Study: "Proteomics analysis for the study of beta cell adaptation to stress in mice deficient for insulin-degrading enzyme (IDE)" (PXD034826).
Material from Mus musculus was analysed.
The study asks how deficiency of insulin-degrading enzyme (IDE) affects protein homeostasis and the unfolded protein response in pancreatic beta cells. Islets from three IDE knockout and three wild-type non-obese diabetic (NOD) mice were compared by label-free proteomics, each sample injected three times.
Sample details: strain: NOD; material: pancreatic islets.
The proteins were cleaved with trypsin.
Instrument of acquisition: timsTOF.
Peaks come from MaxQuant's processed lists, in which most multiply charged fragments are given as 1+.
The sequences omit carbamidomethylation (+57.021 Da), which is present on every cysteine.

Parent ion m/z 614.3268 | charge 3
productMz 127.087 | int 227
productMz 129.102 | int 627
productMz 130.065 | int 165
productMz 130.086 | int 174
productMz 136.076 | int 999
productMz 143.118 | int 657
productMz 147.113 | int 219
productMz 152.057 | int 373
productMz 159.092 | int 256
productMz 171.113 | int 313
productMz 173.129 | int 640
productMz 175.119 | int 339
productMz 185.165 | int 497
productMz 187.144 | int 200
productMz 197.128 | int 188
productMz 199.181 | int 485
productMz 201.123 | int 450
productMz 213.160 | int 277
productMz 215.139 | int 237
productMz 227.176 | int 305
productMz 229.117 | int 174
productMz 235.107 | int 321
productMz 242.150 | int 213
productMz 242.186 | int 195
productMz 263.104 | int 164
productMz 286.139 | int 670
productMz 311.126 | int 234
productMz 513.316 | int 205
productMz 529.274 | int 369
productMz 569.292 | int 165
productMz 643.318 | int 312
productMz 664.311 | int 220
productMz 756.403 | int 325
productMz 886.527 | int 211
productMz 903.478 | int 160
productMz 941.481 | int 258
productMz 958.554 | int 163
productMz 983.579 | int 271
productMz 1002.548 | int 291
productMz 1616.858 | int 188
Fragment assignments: 529.274 (y4); 175.119 (y1); 756.403 (y6); 643.318 (y5); 941.481 (y8); 242.150 (b2)
Peptide matches:
1. IQAQFAQLGQLNPQER (strong, 90%)
PTMs: none
Calculated mass: 1839.9591 Da
Share of listed intensity explained: 14%
Cleavages seen: 6 of 15
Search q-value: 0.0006
Measured neutral mass: 1839.959 Da
Residues whose order the peaks leave open: I1-Q2, A3-L8, G9-Q10, P13-E15